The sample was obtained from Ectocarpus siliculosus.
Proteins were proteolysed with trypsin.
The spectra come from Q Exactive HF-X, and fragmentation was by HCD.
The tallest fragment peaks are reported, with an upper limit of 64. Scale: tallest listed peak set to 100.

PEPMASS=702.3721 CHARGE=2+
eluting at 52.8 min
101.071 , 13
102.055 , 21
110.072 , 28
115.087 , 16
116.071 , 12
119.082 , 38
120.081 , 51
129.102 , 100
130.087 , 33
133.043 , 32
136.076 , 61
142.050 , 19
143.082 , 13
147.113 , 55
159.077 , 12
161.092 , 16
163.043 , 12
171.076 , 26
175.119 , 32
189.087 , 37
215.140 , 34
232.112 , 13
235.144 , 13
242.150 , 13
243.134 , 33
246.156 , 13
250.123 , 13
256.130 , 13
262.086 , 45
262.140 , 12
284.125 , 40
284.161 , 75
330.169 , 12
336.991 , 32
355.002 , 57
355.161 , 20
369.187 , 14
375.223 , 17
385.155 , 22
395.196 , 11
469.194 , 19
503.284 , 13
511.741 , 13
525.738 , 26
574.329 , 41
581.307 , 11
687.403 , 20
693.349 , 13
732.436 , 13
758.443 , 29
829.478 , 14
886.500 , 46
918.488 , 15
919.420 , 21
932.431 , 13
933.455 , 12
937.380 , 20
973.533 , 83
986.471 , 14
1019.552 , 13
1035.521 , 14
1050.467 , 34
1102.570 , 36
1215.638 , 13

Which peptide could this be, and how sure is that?
1) STLESGAAIAQLDK 0.99

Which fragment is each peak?
101.071 immonium Q | 102.055 immonium E | 129.102 y1-18 | 130.087 y1-17 | 147.113 y1 | 161.092 a2 | 171.076 b2-18 | 189.087 b2 | 262.140 y2 | 284.161 b3-18 | 375.223 y3 | 503.284 y4 | 687.403 y6 | 758.443 y7 | 829.478 y8 | 886.500 y9 | 973.533 y10 | 1102.570 y11